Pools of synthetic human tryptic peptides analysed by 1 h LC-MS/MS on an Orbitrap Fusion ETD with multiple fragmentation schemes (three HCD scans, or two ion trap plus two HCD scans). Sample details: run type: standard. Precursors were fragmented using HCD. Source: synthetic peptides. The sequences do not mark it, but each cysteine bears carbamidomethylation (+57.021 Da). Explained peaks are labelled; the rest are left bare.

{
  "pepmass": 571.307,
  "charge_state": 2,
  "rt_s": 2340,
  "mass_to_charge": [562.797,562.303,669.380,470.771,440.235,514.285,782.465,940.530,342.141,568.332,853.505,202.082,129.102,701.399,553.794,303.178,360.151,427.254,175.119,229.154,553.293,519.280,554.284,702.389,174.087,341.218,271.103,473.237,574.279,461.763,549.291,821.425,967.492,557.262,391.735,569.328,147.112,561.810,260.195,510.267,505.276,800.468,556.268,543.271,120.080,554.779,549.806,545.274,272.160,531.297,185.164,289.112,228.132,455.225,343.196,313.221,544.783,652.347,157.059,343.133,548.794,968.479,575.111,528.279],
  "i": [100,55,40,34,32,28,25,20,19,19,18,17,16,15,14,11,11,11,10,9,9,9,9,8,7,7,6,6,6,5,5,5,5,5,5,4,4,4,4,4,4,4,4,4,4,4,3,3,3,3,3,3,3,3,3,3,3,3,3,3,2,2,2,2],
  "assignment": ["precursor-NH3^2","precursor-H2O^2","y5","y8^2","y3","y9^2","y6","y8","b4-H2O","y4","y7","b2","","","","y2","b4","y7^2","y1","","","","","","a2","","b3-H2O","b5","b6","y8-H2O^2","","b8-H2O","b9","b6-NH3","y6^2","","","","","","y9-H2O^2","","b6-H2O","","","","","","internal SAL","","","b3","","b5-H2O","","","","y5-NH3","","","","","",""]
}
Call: NSSALTKHQR (99%)
Monoisotopic mass: 1140.6000 Da
Stretches of unproven order: none